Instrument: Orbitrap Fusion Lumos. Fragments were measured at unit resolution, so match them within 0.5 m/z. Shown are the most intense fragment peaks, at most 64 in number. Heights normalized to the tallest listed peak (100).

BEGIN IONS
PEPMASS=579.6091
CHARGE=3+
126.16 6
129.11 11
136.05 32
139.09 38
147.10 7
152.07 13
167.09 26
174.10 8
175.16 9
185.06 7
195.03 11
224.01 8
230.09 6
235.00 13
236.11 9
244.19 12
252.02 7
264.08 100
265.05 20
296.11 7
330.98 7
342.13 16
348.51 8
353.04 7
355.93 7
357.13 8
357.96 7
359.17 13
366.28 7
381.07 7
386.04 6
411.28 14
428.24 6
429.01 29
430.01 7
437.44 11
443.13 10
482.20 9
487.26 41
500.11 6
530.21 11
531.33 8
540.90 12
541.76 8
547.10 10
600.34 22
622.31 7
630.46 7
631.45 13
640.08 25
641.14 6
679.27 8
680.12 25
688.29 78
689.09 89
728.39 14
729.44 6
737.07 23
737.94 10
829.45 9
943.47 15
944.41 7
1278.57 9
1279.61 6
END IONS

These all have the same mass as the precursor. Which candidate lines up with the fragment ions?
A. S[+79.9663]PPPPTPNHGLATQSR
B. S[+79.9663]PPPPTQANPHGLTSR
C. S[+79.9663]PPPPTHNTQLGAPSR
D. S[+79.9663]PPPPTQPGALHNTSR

Answer: C, S[+79.9663]PPPPTHNTQLGAPSR. How many b and y ions match? 10 for A, 9 for B, 16 for C and 10 for D.

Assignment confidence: 0.98
Peak labels: 167.09 b2-98, 175.16 y1, 244.19 y5^2 or y2-18, 264.08 b3-98, 342.13 y3-17, 359.17 y3, 487.26 y5, 540.90 y10^2, 547.10 prec-98^3, 600.34 y6, 640.08 y12^2, 688.29 y13^2, 728.39 y7, 737.07 y14^2, 829.45 y8, 943.47 y9, 944.41 y9 iso1, 1278.57 y12, 1279.61 y12 iso1